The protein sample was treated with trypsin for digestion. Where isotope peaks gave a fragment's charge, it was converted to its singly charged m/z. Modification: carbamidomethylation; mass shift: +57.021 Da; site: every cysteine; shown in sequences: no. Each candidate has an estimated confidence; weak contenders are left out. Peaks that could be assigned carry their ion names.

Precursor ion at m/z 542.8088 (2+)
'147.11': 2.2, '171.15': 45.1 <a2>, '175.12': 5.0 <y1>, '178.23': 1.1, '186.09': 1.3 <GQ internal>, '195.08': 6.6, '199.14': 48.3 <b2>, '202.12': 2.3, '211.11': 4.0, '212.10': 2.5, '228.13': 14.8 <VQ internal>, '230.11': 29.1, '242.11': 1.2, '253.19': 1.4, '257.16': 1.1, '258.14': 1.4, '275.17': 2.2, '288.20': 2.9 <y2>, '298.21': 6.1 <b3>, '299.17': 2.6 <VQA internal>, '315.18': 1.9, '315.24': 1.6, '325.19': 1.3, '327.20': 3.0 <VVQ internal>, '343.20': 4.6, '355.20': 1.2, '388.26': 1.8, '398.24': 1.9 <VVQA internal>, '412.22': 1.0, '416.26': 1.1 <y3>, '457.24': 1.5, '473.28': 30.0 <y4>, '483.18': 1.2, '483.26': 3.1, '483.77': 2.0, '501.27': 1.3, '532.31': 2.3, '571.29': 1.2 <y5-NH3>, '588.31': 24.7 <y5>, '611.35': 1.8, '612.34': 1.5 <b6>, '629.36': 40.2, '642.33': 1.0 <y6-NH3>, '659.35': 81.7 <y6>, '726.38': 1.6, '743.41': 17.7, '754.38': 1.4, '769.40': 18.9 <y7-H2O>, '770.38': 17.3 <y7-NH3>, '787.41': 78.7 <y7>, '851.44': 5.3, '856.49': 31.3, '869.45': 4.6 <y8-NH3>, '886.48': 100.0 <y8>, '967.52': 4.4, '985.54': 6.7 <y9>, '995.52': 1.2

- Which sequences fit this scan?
  VVVQADGQIR (99%)

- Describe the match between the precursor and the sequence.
  Computed m/z 542.8091, giving -0.6 ppm error.